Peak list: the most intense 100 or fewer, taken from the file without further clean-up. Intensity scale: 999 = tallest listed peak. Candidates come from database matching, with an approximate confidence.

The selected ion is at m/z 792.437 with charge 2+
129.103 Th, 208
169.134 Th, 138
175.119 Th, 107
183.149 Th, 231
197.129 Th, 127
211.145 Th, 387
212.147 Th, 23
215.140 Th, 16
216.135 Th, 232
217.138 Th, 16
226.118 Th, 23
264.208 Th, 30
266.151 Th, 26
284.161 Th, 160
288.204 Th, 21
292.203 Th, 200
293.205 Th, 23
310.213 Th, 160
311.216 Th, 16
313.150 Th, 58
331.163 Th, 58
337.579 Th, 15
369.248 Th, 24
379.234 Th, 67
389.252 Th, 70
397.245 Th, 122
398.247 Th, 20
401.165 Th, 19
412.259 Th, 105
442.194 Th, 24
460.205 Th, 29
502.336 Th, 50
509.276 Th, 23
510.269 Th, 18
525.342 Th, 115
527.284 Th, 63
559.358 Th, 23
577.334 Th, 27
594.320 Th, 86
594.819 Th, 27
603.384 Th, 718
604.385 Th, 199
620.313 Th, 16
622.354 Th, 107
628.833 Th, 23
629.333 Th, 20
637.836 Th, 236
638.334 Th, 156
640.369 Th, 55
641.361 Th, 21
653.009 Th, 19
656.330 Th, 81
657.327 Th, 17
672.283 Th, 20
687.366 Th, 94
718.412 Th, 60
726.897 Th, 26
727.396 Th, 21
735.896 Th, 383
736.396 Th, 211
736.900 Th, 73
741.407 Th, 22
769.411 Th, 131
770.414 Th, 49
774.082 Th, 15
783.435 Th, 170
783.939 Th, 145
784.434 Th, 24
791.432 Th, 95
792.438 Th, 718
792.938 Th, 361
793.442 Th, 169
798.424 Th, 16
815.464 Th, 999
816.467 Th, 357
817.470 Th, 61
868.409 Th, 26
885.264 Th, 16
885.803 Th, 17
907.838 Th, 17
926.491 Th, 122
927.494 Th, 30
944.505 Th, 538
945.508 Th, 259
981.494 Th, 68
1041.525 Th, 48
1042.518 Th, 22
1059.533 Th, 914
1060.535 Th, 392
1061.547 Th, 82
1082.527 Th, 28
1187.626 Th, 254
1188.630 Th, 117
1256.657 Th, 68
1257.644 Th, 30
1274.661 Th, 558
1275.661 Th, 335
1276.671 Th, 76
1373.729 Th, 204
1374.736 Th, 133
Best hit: LPVSKDEPDTLTLR (prob. 99%)
Molecular formula: C69H118N18O24 | Calculated monoisotopic mass: 1582.8566 Da | Intensity explained: 94% | Protein: Helicase SRCAP (SRCAP, Q6ZRS2) | Residues whose order the peaks leave open: none
Matched peaks: internal PV-CO (169.13); y1 (175.12); a2 (183.15); internal PV (197.13); b2 (211.15); b2 M+1 (212.15); internal TL (215.14); internal SK (216.14); internal SK M+1 (217.14); internal PVS-H2O (266.15); internal PVS (284.16); y2 (288.20); b3-H2O (292.20); b3-H2O M+1 (293.21); b3 (310.21); b3 M+1 (311.22); internal SKD-H2O (313.15); internal SKD (331.16); a4 (369.25); b4-H2O (379.23); y3 (389.25); b4 (397.25); b4 M+1 (398.25); internal PVSK (412.26); internal SKDE (460.21); y4 (502.34); b5 (525.34); internal PVSKD (527.28); y10++ (594.32); y10++ M+1 (594.82); y5 (603.38); y5 M+1 (604.39); b6-H2O (622.35); y11-H2O++ (628.83); y11-H2O++ M+1 (629.33); y11++ (637.84); y11++ M+1 (638.33); b6 (640.37); internal PVSKDE (656.33); internal PVSKDE M+1 (657.33); y12++ (687.37); y6 (718.41); y13-H2O++ (726.90); y13-H2O++ M+1 (727.40); y13++ (735.90); y13++ M+1 (736.40); y13++ M+2 (736.90); b7 (769.41); b7 M+1 (770.41); p-H2O++ (783.44); p-H2O++ M+1 (783.94); p++ (792.44); p++ M+1 (792.94); p++ M+2 (793.44); y7 (815.46); y7 M+1 (816.47); y7 M+2 (817.47); y8-H2O (926.49); y8-H2O M+1 (927.49); y8 (944.51); y8 M+1 (945.51); b9 (981.49); y9-H2O (1041.53); y9 (1059.53); y9 M+1 (1060.54); y9 M+2 (1061.55); y10 (1187.63); y10 M+1 (1188.63); y11-H2O (1256.66); y11-NH3 (1257.64); y11 (1274.66); y11 M+1 (1275.66); y11 M+2 (1276.67); y12 (1373.73); y12 M+1 (1374.74)

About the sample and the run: The sample comes from Homo sapiens. Proteolytic enzyme: trypsin. For these spectra the fragmentation method was HCD.